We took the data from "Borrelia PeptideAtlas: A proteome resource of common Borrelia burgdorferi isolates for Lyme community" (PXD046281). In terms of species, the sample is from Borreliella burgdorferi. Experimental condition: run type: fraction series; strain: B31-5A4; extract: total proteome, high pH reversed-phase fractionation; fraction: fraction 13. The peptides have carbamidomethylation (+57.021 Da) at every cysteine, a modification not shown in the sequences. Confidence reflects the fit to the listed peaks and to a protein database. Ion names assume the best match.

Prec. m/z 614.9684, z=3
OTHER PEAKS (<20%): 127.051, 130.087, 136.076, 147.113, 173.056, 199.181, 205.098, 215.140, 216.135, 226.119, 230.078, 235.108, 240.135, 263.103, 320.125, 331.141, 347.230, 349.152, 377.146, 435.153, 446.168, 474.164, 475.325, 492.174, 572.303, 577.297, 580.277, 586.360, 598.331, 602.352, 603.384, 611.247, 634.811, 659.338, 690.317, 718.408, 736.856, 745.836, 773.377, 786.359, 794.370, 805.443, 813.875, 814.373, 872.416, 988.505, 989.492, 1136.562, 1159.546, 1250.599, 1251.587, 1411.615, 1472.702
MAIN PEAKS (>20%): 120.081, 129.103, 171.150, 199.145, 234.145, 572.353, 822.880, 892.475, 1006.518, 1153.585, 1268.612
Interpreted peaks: imm. F = 120.081; y1-H2O = 129.103; y1-NH3 = 130.087; y1 = 147.113; a2 = 171.150; int GN[Deamidated] = 173.056; b2 = 199.145; int GF = 205.098; y2-H2O = 216.135; int GN[Deamidated]G = 230.078; y2 = 234.145; int FD-CO = 235.108; int FD = 263.103; int N[Deamidated]GF = 320.125; int FNS-H2O = 331.141; y3 = 347.230; int FNS = 349.152; int DFN = 377.146; int N[Deamidated]GFD = 435.153; y4 = 475.325; y10^2 = 577.297; y5-NH3 = 586.360; y5 = 603.384; y11^2 = 634.811; b7 = 690.317; y6 = 718.408; y13^2 = 736.856; y14^2 = 794.370; y7 = 805.443; y15-H2O^2 = 813.875; y15-NH3^2 = 814.373; y15^2 = 822.880; y16^2 = 872.416; y8 = 892.475; y9-H2O = 988.505; y9-NH3 = 989.492; y9 = 1006.518; y10-NH3 = 1136.562; y10 = 1153.585; y11-H2O = 1250.599; y11-NH3 = 1251.587; y11 = 1268.612; y13 = 1472.702
Candidates, best first:
1. VVGN[Deamidated]GFDFNSSDQKLSK: confident
Elemental formula: C80H123N21O29 | Calculated monoisotopic mass: 1841.8796 Da | Precursor neutral mass: 1841.883 Da | Order not shown by the fragments: G5-F6